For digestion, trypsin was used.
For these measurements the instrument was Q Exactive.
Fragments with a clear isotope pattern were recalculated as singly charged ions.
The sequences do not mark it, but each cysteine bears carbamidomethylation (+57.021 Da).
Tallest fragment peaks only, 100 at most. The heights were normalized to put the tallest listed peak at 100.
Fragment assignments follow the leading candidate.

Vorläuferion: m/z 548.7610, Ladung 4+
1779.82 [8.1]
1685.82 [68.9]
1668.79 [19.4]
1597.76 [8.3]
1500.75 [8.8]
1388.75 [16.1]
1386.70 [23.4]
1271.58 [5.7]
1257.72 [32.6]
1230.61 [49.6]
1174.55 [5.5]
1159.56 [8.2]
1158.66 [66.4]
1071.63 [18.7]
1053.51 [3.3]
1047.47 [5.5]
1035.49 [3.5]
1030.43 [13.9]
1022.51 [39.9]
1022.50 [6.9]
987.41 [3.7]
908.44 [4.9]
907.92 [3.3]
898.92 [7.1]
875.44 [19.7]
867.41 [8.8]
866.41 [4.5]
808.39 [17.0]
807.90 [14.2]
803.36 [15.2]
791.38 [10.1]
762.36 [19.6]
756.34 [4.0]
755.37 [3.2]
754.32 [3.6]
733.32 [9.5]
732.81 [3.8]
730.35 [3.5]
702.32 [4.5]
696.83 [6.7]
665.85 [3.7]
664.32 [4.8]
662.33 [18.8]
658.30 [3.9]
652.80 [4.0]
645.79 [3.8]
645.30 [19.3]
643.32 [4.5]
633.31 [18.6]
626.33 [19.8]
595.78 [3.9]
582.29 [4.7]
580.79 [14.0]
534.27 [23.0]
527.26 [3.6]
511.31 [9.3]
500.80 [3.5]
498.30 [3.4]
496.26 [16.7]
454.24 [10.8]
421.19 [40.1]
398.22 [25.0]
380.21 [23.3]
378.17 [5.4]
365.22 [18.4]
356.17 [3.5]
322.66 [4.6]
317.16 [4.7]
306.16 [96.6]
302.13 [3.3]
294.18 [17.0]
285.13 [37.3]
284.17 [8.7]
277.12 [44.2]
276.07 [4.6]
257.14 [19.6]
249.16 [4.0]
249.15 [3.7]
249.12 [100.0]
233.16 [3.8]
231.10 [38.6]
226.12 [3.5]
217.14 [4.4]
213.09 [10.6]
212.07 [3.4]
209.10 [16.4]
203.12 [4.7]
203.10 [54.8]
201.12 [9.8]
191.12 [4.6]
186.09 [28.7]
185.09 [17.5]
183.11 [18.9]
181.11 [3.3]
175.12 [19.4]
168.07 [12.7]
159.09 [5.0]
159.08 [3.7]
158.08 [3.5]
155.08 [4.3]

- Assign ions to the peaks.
  294.18 y2; 365.22 y3; 183.11 y3^2; 496.26 y4; 633.31 y5; 317.16 y5^2; 762.36 y6; 875.44 y7; 1022.51 y8; 1159.56 y9; 1230.61 y10; 1386.70 y12; 1500.75 y13; 807.90 y14^2; 1685.82 y15; 907.92 y16^2; 277.12 b2; 378.17 b3; 1597.76 y14-NH3; 1668.79 y15-NH3; 898.92 y16-H2O^2; 249.12 a2; 302.13 int TEA; 356.17 int AHF; 398.22 int HFL; 527.26 int HFLE; 808.39 y14^2 13C

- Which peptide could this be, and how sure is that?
  FETEANNGVAHFLEHMAFK
Reliability: very high
Also possible: none in contention

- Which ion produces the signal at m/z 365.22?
  The peak at m/z 365.22 is assigned to y3, which represents the last 3 residues (AFK), charge 1+.

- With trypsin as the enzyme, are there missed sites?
  Missed sites: 0.

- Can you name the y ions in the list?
  y2, y3, y4, y5, y6, y7, y8, y9, y10, y12, y13, y14, y15 and y16.